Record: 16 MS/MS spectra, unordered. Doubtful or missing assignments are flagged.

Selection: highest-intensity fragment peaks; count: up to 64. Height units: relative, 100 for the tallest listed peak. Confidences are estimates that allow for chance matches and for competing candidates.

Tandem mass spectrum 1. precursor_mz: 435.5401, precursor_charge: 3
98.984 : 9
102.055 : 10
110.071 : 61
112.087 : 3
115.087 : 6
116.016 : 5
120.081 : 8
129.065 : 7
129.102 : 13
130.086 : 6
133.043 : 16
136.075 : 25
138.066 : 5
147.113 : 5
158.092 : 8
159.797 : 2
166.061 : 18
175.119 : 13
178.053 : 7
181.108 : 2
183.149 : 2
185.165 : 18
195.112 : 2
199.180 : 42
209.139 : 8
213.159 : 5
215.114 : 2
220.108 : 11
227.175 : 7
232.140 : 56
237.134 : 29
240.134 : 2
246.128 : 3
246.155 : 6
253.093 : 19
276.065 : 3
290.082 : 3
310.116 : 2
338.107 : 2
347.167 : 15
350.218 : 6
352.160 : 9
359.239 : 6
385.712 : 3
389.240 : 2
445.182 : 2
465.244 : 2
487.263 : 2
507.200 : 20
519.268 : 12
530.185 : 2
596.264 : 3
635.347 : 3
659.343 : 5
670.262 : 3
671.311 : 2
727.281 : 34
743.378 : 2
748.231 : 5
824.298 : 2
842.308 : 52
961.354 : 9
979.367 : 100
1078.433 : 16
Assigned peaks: y1 at 175.119, y2 at 232.140, y3 at 347.167, y4 at 507.200, y5 at 670.262, y6 at 727.281, y7 at 842.308, y8 at 979.367, y9 at 1078.433, y10++ at 596.264, b2 at 227.175, b6 at 635.347, y1-NH3 at 158.092, y2-NH3 at 215.114, y7-H2O at 824.298, y8-H2O at 961.354, a2 at 199.180, int(IV-CO) at 185.165, int(VH-CO) at 209.139, int(IV) at 213.159, int(VH) at 237.134, int(HN[Deamidated]) at 253.093, int(C[Carbamidomethyl]D) at 276.065, int(HN[Deamidated]G) at 310.116, int(IVH) at 350.218, int(VHN[Deamidated]) at 352.160, int(IVHN[Deamidated]) at 465.244, imm. H at 110.071, imm. R-NH3 at 112.087, imm. C(cam) at 133.043, imm. Y at 136.075
Likeliest peptide: LIVHN[Deamidated]GYC[Carbamidomethyl]DGR - 99%
Modified residues: deamidation on N5 and carbamidomethylation on C8 | Monoisotopic mass: 1303.5979 Da | Bond coverage: 10 of 10 | Precursor neutral mass: 1303.598 Da

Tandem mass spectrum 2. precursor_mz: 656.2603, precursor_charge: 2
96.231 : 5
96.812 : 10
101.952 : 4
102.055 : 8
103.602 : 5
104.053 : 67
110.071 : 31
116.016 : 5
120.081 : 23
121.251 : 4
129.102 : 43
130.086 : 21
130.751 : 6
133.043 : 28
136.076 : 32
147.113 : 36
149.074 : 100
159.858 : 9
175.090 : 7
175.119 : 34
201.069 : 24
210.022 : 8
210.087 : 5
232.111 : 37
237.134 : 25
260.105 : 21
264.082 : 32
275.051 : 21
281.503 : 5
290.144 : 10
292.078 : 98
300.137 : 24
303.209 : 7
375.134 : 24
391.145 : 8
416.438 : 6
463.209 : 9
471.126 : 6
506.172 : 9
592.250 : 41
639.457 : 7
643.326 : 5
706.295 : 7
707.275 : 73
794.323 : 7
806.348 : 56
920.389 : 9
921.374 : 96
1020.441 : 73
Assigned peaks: y1 at 175.119, y3 at 463.209, y4 at 592.250, y5 at 707.275, y6 at 806.348, y7 at 921.374, y8 at 1020.441, b2 at 292.078, b3 at 391.145, b4 at 506.172, a2 at 264.082, int(C[Carbamidomethyl]V-CO) at 232.111, int(C[Carbamidomethyl]V) at 260.105, int(C[Carbamidomethyl]VD) at 375.134, imm. E at 102.055, imm. M at 104.053, imm. C(cam) at 133.043
Likeliest peptide: MC[Carbamidomethyl]VDVN[Deamidated]EC[Carbamidomethyl]QR - 99%
Modified residues: carbamidomethylation on C2, deamidation on N6 and carbamidomethylation on C8 | Monoisotopic mass: 1310.5053 Da | Bond coverage: 7 of 9 | Precursor neutral mass: 1310.506 Da

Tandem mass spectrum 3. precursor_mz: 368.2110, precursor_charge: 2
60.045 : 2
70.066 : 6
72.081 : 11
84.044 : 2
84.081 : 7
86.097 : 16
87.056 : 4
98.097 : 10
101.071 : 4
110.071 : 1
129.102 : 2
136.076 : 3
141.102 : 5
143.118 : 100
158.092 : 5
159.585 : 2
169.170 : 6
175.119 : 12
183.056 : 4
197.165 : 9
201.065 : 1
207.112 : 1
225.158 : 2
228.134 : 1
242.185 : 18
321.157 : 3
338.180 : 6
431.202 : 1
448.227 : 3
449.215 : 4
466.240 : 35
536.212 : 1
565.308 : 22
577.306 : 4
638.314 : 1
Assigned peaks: y1 at 175.119, y2 at 338.180, y4 at 466.240, y5 at 565.308, y1-NH3 at 158.092, y2-NH3 at 321.157, y4-H2O at 448.227, y4-NH3 at 449.215, a2 at 143.118, a3 at 242.185, int(VGA) at 228.134, imm. V at 72.081, imm. L/I at 86.097, imm. Y at 136.076
Likeliest peptide: LGVGAYR - 95%
Modified residues: none | Monoisotopic mass: 734.4075 Da | Bond coverage: 4 of 6 | Precursor neutral mass: 734.407 Da

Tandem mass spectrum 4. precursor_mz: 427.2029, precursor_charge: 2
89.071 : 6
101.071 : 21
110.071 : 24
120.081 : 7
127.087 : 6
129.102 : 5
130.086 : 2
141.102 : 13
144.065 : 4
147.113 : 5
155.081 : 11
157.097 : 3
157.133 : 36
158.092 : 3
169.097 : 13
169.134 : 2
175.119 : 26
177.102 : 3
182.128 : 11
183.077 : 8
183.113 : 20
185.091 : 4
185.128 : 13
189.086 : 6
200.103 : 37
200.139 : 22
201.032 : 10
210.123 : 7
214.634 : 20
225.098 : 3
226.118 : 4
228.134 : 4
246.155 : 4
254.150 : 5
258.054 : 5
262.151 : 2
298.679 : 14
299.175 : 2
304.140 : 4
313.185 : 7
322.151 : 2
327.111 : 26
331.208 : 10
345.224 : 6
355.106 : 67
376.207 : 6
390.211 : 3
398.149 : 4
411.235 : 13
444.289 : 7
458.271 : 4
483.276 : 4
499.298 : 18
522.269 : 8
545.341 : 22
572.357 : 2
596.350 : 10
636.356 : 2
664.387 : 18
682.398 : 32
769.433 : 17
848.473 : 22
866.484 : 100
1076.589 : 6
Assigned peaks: y1 at 175.119, y3 at 331.208, y4++ at 214.634, y5 at 499.298, y6 at 596.350, y6++ at 298.679, b2 at 201.032, b3 at 258.054, b4 at 355.106, y1-NH3 at 158.092, y4-NH3 at 411.235, a4 at 327.111, int(GPA) at 226.118, int(PGV) at 254.150
Likeliest peptide: C[Pyro-carbamidomethyl]GGPAPGVR - 75%; else something else - 25%
Precursor neutral mass: 852.391 Da

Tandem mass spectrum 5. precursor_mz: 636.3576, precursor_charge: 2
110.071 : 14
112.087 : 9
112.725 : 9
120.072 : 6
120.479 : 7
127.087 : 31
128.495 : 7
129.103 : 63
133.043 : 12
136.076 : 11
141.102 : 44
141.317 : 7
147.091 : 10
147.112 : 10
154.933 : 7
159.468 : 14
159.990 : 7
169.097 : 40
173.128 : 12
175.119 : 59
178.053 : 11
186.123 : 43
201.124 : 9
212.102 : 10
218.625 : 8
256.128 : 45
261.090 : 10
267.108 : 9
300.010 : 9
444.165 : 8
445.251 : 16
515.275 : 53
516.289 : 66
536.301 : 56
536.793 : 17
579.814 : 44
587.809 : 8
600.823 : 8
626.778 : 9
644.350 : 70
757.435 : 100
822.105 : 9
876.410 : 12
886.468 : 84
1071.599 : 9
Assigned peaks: y1 at 175.119, y4 at 445.251, y5 at 516.289, y6 at 644.350, y7 at 757.435, y8 at 886.468, y9 at 1071.599, y9++ at 536.301, y10++ at 579.814, b2 at 201.124, b4 at 515.275, a2 at 173.128, imm. R-NH3 at 112.087
Likeliest peptide: LSK[Carbamidomethyl]ELQAAQAR - 75%; else something else - 25%
Precursor neutral mass: 1270.701 Da

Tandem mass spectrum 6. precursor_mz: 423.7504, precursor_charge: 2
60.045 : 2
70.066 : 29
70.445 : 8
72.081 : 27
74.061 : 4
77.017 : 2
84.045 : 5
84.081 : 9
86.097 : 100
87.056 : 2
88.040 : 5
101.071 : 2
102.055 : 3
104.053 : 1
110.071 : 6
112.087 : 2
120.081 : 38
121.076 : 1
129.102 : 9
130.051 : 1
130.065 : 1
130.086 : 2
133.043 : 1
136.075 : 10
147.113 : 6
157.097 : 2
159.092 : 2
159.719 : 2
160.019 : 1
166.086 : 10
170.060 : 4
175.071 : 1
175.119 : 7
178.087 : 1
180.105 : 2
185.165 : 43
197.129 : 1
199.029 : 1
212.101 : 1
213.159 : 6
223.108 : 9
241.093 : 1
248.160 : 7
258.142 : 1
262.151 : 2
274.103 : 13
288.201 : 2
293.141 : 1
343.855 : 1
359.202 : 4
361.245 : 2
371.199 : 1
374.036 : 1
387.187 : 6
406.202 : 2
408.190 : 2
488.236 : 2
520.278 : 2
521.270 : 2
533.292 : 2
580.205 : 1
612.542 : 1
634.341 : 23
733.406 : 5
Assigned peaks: y1 at 147.113, y2 at 248.160, y3 at 361.245, y4 at 533.292, y5 at 634.341, y6 at 733.406, b2 at 213.159, y1-H2O at 129.102, y1-NH3 at 130.086, y4-H2O++ at 258.142, a2 at 185.165, int(TD[Carbamidomethyl]) at 274.103, int(TD[Carbamidomethyl]L) at 387.187, int(TD[Carbamidomethyl]LT) at 488.236, imm. V at 72.081, imm. T at 74.061, imm. K-NH3 at 84.081, imm. L/I at 86.097
Likeliest peptide: LVTD[Carbamidomethyl]LTK - 75%; else something else - 25%
Precursor neutral mass: 845.486 Da

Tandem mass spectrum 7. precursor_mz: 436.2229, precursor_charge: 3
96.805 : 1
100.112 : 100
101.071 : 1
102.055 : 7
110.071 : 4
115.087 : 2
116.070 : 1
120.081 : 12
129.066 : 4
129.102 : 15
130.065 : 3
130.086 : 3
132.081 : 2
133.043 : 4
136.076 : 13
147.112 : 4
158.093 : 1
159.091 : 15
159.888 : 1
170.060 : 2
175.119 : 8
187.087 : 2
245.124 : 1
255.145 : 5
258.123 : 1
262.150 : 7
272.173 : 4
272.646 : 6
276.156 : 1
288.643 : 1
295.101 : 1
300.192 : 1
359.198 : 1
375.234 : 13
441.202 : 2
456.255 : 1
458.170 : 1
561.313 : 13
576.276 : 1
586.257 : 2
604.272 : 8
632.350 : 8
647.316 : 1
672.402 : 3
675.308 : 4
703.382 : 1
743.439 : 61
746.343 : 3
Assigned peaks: y1 at 175.119, y2 at 262.150, y3 at 375.234, y4 at 561.313, y5 at 632.350, y6 at 703.382, b6 at 604.272, b7 at 675.308, b8 at 746.343, y1-NH3 at 158.093, y2-NH3 at 245.124, y4-NH3++ at 272.646, b6-H2O at 586.257, a6 at 576.276, a7 at 647.316, imm. Y at 136.076, imm. W at 159.091
Likeliest peptide: KAD[Dehydrated]GSYAAWLSR - 50%; else KADGS[Dehydrated]YAAWLSR - 35%; else something else - 15%
Precursor neutral mass: 1305.647 Da

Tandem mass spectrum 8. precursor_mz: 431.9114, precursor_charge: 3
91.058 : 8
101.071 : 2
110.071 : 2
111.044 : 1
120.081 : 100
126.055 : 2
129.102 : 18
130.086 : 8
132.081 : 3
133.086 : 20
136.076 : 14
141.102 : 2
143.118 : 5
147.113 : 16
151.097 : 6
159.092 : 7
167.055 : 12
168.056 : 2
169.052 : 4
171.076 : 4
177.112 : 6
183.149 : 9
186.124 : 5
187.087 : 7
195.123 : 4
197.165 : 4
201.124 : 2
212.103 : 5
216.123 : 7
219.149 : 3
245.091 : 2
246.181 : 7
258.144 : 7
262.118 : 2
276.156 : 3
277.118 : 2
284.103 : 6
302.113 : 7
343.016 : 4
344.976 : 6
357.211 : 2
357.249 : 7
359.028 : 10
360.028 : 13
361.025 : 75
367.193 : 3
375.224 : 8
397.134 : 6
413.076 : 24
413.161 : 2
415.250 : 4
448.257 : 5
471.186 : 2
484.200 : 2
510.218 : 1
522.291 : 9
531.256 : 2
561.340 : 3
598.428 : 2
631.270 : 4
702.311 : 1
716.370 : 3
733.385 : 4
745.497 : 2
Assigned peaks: y1 at 147.113, y2 at 246.181, y3 at 375.224, y4 at 522.291, y6 at 733.385, b1 at 186.124, b3 at 448.257, b4 at 561.340, y1-H2O at 129.102, y1-NH3 at 130.086, y3-H2O at 357.211, imm. F at 120.081, imm. Y at 136.076
Likeliest peptide: [Carbamidomethyl]-KYVLPNFEVK - 45%; else K[Carbamidomethyl]YVLPNFEVK - 40%
Precursor neutral mass: 1292.712 Da

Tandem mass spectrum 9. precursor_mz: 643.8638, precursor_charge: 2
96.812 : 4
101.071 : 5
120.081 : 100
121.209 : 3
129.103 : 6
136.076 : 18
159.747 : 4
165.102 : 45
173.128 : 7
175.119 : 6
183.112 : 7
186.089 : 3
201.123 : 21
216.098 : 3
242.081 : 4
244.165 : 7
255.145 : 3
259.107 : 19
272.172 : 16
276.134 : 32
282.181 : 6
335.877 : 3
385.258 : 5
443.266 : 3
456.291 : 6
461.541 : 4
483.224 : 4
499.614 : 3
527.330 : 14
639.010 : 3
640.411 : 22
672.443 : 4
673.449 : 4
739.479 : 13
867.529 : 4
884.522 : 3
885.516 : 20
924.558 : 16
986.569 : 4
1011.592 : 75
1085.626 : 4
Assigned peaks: y1 at 175.119, y2 at 272.172, y3 at 385.258, y4 at 456.291, y5 at 527.330, y6 at 640.411, y7 at 739.479, y8 at 867.529, y9 at 924.558, y10 at 1011.592, b2 at 276.134, y2-NH3 at 255.145, b2-NH3 at 259.107, int(QS) at 216.098, int(ALP) at 282.181, imm. Q at 101.071, imm. F at 120.081
Likeliest peptide: FQSGQVLAALPR - 99%
Modified residues: none | Monoisotopic mass: 1285.7143 Da | Bond coverage: 10 of 11 | Precursor neutral mass: 1285.713 Da

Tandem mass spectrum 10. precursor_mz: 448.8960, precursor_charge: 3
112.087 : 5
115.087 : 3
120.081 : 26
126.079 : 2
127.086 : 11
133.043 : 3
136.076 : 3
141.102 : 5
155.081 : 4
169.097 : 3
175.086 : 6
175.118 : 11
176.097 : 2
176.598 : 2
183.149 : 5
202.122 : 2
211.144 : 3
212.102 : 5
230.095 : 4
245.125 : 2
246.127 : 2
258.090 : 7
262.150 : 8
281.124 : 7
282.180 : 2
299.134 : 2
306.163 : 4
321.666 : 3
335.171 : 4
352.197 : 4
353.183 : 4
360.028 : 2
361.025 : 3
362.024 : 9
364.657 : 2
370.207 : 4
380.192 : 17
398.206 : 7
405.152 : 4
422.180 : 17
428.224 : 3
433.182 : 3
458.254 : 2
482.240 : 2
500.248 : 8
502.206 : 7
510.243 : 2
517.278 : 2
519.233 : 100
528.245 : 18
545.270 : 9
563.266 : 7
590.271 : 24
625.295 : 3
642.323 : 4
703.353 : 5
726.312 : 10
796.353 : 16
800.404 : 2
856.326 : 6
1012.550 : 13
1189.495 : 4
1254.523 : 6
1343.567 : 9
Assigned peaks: y1 at 175.118, y2 at 262.150, y3 at 422.180, y4 at 519.233, y5 at 590.271, y6 at 703.353, y7 at 800.404, b2 at 212.102, b3 at 299.134, b4 at 398.206, b5 at 545.270, b6 at 642.323, y2-NH3 at 245.125, y3-NH3 at 405.152, y4-NH3 at 502.206, b3-H2O at 281.124, b4-H2O at 380.192, a4 at 370.207, a5 at 517.278, int(AP-CO) at 141.102, int(AP) at 169.097, int(PL-CO) at 183.149, int(PL) at 211.144, int(PC[Carbamidomethyl]-CO) at 230.095, int(PC[Carbamidomethyl]) at 258.090, int(PLA) at 282.180, imm. R-NH3 at 112.087, imm. F at 120.081, imm. C(cam) at 133.043
Likeliest peptide: [Carbamidomethyl]-GPSVFPLAPC[Carbamidomethyl]SR - 70%; else something else - 30%
Precursor neutral mass: 1343.666 Da

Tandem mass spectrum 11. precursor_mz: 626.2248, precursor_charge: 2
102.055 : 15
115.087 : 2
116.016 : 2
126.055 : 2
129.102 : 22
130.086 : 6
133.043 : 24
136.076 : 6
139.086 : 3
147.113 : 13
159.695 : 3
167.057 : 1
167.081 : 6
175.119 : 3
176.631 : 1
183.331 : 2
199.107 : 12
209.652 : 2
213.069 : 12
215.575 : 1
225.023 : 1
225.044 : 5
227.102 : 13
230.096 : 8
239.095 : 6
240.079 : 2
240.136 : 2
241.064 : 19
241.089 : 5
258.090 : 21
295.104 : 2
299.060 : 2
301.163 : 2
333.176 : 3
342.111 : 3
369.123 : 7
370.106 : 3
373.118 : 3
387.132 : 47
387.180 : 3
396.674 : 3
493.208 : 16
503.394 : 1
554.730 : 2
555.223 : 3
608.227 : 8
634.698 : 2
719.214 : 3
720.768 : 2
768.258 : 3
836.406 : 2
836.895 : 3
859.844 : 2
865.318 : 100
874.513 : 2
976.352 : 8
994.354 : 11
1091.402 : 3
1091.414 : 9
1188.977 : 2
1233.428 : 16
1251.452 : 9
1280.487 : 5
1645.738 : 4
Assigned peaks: y1 at 147.113, y3 at 333.176, y4 at 493.208, y5 at 608.227, y6 at 768.258, y7 at 865.318, y8 at 994.354, y9 at 1091.414, b2 at 258.090, b3 at 387.132, y1-H2O at 129.102, y1-NH3 at 130.086, y8-H2O at 976.352, b2-H2O at 240.079, b3-H2O at 369.123, a1 at 133.043, a2 at 230.096, int(PE-CO) at 199.107, int(PE) at 227.102, int(PC[Carbamidomethyl]D) at 373.118, int(PC[Carbamidomethyl]DC[Carbamidomethyl]GE) at 719.214, imm. E at 102.055
Likeliest peptide: C[Carbamidomethyl]PEPC[Carbamidomethyl]DC[Carbamidomethyl]GEK - 99%
Modified residues: carbamidomethylation on C1, carbamidomethylation on C5 and carbamidomethylation on C7 | Monoisotopic mass: 1250.4366 Da | Bond coverage: 8 of 9 | Precursor neutral mass: 1250.435 Da

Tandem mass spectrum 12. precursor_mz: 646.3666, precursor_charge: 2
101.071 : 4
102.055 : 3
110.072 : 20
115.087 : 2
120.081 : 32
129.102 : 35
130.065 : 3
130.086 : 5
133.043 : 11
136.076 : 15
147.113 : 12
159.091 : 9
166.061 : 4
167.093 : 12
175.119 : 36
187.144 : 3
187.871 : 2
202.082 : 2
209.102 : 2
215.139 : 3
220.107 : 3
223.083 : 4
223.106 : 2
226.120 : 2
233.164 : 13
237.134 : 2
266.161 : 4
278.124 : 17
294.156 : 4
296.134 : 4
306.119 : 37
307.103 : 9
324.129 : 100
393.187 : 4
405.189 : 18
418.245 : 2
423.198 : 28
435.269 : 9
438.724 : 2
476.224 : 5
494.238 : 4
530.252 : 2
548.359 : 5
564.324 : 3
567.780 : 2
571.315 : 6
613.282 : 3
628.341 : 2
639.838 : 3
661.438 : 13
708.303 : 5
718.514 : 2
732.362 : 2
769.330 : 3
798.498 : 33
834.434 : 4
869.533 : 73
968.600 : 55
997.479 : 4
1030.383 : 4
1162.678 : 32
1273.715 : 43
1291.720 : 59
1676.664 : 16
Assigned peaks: y1 at 175.119, y3 at 435.269, y4 at 548.359, y5 at 661.438, y6 at 798.498, y7 at 869.533, y8 at 968.600, y9 at 1162.678, b2 at 324.129, b3 at 423.198, b4 at 494.238, y3-NH3 at 418.245, b2-H2O at 306.119, b3-H2O at 405.189, b4-H2O at 476.224, b5-H2O at 613.282, a1 at 102.055, a2 at 296.134, parent at 1291.720, int(AH) at 209.102, int(H[Carbamidomethyl]V-CO) at 266.161, int(H[Carbamidomethyl]V) at 294.156, imm. H at 110.072, imm. F at 120.081
Likeliest peptide: EH[Carbamidomethyl]VAHLLFLR - 70%; else something else - 30%
Precursor neutral mass: 1290.719 Da

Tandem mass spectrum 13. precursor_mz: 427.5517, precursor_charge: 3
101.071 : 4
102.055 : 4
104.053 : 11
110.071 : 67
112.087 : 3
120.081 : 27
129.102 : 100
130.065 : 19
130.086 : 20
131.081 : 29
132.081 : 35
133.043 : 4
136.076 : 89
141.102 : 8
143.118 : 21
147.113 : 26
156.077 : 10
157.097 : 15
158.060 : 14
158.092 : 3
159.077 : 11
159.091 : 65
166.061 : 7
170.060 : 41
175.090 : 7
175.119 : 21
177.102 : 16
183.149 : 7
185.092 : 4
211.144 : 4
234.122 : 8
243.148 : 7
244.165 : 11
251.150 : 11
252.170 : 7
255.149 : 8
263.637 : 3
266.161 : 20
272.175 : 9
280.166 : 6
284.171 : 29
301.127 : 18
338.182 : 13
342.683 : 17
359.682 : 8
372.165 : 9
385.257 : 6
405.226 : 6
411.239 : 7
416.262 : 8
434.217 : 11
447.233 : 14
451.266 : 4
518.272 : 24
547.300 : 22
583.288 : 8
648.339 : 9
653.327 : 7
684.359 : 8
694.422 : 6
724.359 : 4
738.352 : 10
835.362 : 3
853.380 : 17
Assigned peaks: y1 at 147.113, y2 at 284.171, y3 at 447.233, y4 at 518.272, y6 at 738.352, y7 at 853.380, y1-H2O at 129.102, y1-NH3 at 130.086, y2-H2O at 266.161, b3-NH3 at 411.239, b4-NH3++ at 263.637, b5-NH3 at 583.288, a2 at 272.175, int(AYH) at 372.165, imm. H at 110.071, imm. Y at 136.076, imm. W at 159.091
Likeliest peptide: WLKN[Deamidated]GYAYHK - 99%
Modified residues: deamidation on N4 | Monoisotopic mass: 1279.6350 Da | Bond coverage: 6 of 9 | Precursor neutral mass: 1279.633 Da

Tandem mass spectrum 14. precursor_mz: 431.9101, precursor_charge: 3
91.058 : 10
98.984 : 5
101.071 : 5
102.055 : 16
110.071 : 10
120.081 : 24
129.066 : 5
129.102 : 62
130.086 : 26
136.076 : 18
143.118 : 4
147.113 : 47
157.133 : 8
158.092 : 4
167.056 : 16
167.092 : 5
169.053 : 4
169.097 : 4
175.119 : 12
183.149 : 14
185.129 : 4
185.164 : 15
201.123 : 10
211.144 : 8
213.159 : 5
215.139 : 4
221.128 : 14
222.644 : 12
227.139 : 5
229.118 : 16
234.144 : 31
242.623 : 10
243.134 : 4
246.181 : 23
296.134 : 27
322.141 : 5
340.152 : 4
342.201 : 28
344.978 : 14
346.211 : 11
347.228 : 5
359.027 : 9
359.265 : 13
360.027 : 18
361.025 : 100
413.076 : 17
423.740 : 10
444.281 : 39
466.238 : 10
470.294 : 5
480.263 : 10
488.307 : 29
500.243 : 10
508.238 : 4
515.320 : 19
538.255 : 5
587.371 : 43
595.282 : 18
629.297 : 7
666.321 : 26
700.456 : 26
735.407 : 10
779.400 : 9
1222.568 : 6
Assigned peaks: y1 at 147.113, y2 at 234.144, y3 at 347.228, y4 at 444.281, y4++ at 222.644, y5 at 515.320, b2 at 296.134, b4 at 466.238, b5 at 595.282, b6 at 666.321, b7 at 779.400, y1-H2O at 129.102, y1-NH3 at 130.086, imm. E at 102.055, imm. H at 110.071
Likeliest peptide: TH[Carbamidomethyl]LGEALAPLSK - 40%; else [Carbamidomethyl]-THLGEALAPLSK - 35%; else something else - 25%
Precursor neutral mass: 1292.708 Da

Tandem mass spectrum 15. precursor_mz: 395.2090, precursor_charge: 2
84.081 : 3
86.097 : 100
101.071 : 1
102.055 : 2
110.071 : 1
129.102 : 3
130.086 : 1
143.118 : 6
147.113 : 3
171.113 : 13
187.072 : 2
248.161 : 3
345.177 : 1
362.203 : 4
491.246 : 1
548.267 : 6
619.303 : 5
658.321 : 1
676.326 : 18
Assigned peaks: y1 at 147.113, y2 at 248.161, y3 at 362.203, y4 at 491.246, y5 at 548.267, y6 at 619.303, y7 at 676.326, b2 at 171.113, y1-H2O at 129.102, y1-NH3 at 130.086, y3-NH3 at 345.177, y7-H2O at 658.321, a2 at 143.118, int(GE) at 187.072, imm. K-NH3 at 84.081, imm. L/I at 86.097, imm. E at 102.055
Likeliest peptide: LGAGENTK - 99%
Modified residues: none | Monoisotopic mass: 788.4028 Da | Bond coverage: 7 of 7 | Precursor neutral mass: 788.403 Da

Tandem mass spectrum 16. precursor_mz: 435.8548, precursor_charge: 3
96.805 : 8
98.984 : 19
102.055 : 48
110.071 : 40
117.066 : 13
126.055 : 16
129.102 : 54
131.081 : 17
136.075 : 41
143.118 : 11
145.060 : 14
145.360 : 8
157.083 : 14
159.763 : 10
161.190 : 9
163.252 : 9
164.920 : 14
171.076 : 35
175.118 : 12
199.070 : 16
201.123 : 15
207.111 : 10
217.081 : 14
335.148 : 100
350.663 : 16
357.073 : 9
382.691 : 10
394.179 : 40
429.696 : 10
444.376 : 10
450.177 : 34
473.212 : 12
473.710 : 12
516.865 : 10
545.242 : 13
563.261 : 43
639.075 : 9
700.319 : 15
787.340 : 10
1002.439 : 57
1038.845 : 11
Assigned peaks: y1 at 175.118, y2 at 335.148, y3 at 450.177, y4 at 563.261, y5 at 700.319, y5++ at 350.663, y6 at 787.340, y6++ at 394.179, y7++ at 429.696, y8++ at 473.212, y9 at 1002.439, y10++ at 545.242, b2 at 217.081, b2-H2O at 199.070, a1 at 102.055, int(SG-CO) at 117.066, int(SG) at 145.060, imm. H at 110.071, y8++ 13C at 473.710
Likeliest peptide: ESSGSASHIDC[Carbamidomethyl]R - 99%
Modified residues: carbamidomethylation on C11 | Monoisotopic mass: 1304.5415 Da | Bond coverage: 10 of 11 | Precursor neutral mass: 1304.543 Da

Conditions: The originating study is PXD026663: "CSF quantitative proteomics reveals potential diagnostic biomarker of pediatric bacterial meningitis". Organism of origin: Homo sapiens. Proteins were proteolysed with trypsin. Mass spectrometer used: Q Exactive. Charge deconvolution was applied to those fragments whose charge was readable.